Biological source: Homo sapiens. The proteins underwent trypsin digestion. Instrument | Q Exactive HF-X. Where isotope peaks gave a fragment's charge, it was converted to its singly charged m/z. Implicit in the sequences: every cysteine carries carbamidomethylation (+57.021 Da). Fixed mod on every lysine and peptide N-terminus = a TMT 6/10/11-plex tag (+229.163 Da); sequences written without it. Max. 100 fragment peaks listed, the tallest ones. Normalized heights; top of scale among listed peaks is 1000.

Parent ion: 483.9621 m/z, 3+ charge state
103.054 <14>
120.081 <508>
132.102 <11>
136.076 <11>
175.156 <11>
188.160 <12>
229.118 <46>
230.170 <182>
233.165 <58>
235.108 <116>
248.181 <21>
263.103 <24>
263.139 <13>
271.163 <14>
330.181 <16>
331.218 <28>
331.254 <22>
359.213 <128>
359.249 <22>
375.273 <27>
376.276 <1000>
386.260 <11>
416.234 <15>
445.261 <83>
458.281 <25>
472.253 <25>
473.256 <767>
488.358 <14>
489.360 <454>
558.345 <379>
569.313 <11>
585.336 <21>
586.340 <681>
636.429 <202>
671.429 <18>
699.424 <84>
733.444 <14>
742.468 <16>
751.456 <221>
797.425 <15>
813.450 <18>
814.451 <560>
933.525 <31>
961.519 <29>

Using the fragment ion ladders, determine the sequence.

Neutral precursor mass: 1448.864 Da, from m/z 483.9621 at charge 3+.

Reading from the C-terminal end, the y series starts at water plus a proton (19.018):
y1 376.276: +357.258 = K(+229.16)
y2 489.360: +113.084 = L/I
y3 636.429: +147.069 = F
y4 751.456: +115.027 = D
Final y -> MH+: 698.42 = a gap that this step does not resolve

For the b series, read from the N-terminus and start from a proton (1.007):
b1 359.213: +358.206 = E with the terminal +229.16
b2 473.256: +114.043 = N
b3 586.340: +113.084 = L/I
b4 699.424: +113.084 = L/I
b5 814.451: +115.027 = D
b6 961.519: +147.068 = F
The gap from the last b ion to the whole peptide (MH+, less water) is 470.34, which corresponds to tentatively K(+229.16) + L/I, order unknown

The peptide matched here is ENLLDFIK; its mass is calculated as 1448.864 Da. Note that the steps do not separate L from I.

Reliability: 99%
Annotated peaks: 376.276: y1; 489.360: y2; 636.429: y3; 751.456: y4; 359.213: b1; 473.256: b2; 586.340: b3; 699.424: b4; 814.451: b5; 961.519: b6; 359.249: y1-NH3; 733.444: y4-H2O; 569.313: b3-NH3; 797.425: b5-NH3; 331.218: a1; 445.261: a2; 558.345: a3; 671.429: a4; 933.525: a6; 229.118: internal LD; 235.108: internal DF-CO; 263.103: internal DF; 120.081: imm. F; 230.170: whole tag